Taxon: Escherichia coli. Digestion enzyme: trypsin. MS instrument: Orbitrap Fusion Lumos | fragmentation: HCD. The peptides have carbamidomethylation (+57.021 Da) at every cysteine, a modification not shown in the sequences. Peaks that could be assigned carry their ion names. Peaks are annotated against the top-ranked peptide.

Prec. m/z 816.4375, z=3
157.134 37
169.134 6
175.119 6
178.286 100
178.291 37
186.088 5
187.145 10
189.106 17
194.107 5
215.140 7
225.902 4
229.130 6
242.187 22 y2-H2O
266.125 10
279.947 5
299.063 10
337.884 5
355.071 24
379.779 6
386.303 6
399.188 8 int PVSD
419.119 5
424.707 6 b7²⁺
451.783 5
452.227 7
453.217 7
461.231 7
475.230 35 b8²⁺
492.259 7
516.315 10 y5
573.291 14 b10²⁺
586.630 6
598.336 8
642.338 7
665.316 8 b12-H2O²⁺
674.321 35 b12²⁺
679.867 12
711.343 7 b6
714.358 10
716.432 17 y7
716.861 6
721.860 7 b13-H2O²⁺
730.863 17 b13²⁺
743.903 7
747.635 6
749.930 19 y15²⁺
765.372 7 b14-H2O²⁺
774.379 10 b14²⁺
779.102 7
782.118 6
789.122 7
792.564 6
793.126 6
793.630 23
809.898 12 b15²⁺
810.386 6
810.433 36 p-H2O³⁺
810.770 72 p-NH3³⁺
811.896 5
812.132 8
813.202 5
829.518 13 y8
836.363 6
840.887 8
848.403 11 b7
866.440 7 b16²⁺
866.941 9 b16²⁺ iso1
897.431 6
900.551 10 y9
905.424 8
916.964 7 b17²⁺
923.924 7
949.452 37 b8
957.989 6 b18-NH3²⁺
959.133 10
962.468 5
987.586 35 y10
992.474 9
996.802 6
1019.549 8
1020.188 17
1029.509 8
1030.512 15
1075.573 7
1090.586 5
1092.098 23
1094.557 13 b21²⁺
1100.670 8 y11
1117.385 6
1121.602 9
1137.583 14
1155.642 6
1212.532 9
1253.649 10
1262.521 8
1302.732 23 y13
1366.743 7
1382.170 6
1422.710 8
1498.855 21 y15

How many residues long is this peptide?
The peptide has 23 residues.

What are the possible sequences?
1. APREEQHTPVSDISALTVGQALK | 99%
Probable co-eluting peptide: HQPLLEQHVLYATGTTGNLISR, 3+, precursor 816.77. Ions: 175.119 [y1] | 266.125 [b2] | 1019.549 [y10] | 1090.586 [y11] | 1253.649 [y12] | 1366.743 [y13]